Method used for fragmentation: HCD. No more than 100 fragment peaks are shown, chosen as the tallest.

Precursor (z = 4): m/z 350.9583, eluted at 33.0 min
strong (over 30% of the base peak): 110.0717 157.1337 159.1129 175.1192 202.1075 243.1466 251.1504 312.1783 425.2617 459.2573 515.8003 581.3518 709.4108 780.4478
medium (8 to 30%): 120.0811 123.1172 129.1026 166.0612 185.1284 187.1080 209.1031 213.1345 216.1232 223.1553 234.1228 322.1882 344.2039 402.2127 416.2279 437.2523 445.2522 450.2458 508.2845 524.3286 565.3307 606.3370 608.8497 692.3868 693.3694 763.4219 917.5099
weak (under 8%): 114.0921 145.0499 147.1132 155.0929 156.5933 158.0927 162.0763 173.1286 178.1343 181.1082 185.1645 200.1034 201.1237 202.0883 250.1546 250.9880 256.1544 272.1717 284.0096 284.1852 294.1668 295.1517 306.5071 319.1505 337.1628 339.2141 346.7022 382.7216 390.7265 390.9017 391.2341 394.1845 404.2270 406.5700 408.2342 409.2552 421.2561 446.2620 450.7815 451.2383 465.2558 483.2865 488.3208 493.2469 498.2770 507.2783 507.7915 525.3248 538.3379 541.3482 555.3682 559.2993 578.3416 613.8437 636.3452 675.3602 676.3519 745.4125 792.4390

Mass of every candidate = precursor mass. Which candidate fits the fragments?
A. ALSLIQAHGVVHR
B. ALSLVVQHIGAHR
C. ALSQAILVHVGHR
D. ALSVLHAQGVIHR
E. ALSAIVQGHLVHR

D; ALSVLHAQGVIHR. Matched b and y ions: 8 for A, 10 for B, 7 for C, 18 for D and 8 for E.

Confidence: 0.99
Labelled peaks:
| m/z | ion |
|---|---|
| 175.12 | y1 |
| 312.18 | y2 |
| 156.59 | y2++ |
| 425.26 | y3 |
| 213.13 | y3++ |
| 524.33 | y4 |
| 581.35 | y5 |
| 709.41 | y6 |
| 780.45 | y7 |
| 390.73 | y7++ |
| 917.51 | y8 |
| 459.26 | y8++ |
| 306.51 | y8+++ |
| 515.80 | y9++ |
| 344.20 | y9+++ |
| 565.33 | y10++ |
| 608.85 | y11++ |
| 185.13 | b2 |
| 158.09 | y1-NH3 |
| 294.17 | y2-H2O |
| 295.15 | y2-NH3 |
| 408.23 | y3-NH3 |
| 692.39 | y6-NH3 |
| 763.42 | y7-NH3 |
| 157.13 | a2 |
| 159.11 | int(SV-CO) |
| 173.13 | int(LS-CO) |
| 181.11 | int(HA-CO) |
| 187.11 | int(SV) |
| 200.10 | int(AQ) |
| 201.12 | int(LS) |
| 209.10 | int(HA) |
| 223.16 | int(LH-CO) |
| 251.15 | int(LH) |
| 322.19 | int(LHA) |
| 337.16 | int(HAQ) |
| 394.18 | int(HAQG) |
| 421.26 | int(VLHA) |
| 437.25 | int(SVLH) |
| 450.25 | int(LHAQ) |
| 110.07 | Imm-H |